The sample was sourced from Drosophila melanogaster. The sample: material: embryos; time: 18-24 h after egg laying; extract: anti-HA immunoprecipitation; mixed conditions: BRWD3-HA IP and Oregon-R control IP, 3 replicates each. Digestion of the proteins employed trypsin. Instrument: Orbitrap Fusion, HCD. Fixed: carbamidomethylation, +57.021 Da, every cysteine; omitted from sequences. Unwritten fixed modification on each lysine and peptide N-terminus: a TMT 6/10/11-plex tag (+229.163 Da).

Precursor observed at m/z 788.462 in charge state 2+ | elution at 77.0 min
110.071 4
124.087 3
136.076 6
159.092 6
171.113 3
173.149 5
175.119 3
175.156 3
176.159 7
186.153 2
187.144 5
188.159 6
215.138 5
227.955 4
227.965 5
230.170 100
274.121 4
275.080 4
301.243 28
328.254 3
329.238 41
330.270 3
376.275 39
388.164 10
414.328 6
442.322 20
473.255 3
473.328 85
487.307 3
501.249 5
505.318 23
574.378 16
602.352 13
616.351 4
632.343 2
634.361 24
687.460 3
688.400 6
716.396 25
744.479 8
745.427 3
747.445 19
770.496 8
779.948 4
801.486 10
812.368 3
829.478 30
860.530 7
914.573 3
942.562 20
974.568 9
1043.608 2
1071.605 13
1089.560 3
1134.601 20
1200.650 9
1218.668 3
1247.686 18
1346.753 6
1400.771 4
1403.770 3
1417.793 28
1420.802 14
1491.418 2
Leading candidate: VICNLIEEK (99%)
Chemical formula: C64[13C]8H124N14[15N]2O20S
Theoretical neutral mass: 1574.9108 Da
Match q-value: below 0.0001
Identified fragments:
230.170	intact tag
274.121	int. IC
275.080	int. CN
301.243	a1
329.238	b1
376.275	y1
388.164	int. ICN
414.328	a2
442.322	b2
487.307	y2-H2O
501.249	int. ICNL
505.318	y2
602.352	b3
616.351	y3-H2O
634.361	y3
688.400	a4
716.396	b4
747.445	y4
779.948	precursor-NH3++
801.486	a5
829.478	b5
860.530	y5
914.573	a6
942.562	b6
974.568	y6
1043.608	a7
1071.605	b7
1134.601	y7
1200.650	b8
1247.686	y8